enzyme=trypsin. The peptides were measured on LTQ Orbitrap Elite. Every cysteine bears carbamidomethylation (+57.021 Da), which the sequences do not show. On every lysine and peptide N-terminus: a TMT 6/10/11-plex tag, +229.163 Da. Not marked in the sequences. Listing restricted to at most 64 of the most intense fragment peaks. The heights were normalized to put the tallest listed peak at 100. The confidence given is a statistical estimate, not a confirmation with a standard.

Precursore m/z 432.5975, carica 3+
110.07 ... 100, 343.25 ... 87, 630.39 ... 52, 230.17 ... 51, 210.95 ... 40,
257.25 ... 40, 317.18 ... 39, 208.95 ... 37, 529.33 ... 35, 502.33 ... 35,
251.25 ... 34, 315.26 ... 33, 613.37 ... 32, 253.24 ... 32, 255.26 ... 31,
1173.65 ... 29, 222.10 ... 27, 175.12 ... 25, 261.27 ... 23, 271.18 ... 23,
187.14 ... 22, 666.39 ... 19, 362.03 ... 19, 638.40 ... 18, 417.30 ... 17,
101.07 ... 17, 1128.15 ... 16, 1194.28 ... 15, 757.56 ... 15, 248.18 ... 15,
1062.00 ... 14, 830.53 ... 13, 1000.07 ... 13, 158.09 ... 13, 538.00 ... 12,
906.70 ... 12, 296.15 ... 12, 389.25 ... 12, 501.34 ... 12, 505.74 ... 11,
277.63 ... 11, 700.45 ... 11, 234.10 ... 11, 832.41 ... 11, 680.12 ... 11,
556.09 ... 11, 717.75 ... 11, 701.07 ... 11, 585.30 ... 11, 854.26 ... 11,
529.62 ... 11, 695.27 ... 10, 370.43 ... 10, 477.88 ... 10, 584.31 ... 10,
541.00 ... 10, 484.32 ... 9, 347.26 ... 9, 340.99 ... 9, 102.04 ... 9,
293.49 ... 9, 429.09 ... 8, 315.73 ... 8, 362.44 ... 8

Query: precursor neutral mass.
The value is 1294.771 Da, the product of (m/z − 1.00728) and 3.

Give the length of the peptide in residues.
It has 8 residues.

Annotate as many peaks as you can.
m/z 175.12: y1
m/z 389.25: y3
m/z 502.33: y4
m/z 630.39: y5
m/z 343.25: b1
m/z 529.33: b2
m/z 666.39: b3
m/z 158.09: y1-NH3
m/z 271.18: y2-NH3
m/z 484.32: y4-H2O
m/z 613.37: y5-NH3
m/z 315.26: a1
m/z 501.34: a2
m/z 638.40: a3
m/z 101.07: imm Q
m/z 110.07: imm H
m/z 230.17: whole tag

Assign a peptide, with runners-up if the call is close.
LWHQLTLR
Conf.: 99%

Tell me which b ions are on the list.
b1, b2 and b3.

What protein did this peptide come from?
26S proteasome non-ATPase regulatory subunit 13 (MGAL_10B048711, A0A8B6FUG8), residues 35 to 42.